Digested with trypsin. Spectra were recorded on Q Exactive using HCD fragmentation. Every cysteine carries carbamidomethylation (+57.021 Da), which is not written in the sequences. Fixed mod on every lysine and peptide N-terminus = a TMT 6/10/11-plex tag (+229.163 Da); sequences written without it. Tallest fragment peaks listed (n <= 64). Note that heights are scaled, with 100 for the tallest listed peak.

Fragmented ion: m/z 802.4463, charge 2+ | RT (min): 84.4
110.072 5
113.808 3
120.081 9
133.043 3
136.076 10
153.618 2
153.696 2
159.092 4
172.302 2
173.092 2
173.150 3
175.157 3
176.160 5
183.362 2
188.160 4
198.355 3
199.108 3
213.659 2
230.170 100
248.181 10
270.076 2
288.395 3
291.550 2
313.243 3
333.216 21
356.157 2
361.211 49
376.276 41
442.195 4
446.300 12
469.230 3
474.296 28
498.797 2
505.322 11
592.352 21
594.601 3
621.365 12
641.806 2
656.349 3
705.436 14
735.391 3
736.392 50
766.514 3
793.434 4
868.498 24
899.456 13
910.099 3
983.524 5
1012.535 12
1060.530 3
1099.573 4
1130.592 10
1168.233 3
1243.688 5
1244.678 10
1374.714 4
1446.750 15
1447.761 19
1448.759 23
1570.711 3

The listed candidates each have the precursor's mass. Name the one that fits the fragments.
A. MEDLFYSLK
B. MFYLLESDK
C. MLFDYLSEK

C
Number of matched b and y ions: 3 for A, 3 for B and 15 for C.

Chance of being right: 0.99
Peak labels: {"tag ion": 230.170, "b4": 736.392, "b1": 361.211, "y1": 376.276, "b2": 474.296, "y5": 868.498, "a1": 333.216, "y3": 592.352, "y4": 705.436, "b5": 899.456, "b6": 1012.535, "b3": 621.365, "a2": 446.300, "y2": 505.322, "imm. Y": 136.076, "y7": 1130.592, "imm. F": 120.081, "y8": 1243.688, "y6": 983.524, "parent-H2O++": 793.434, "b7": 1099.573}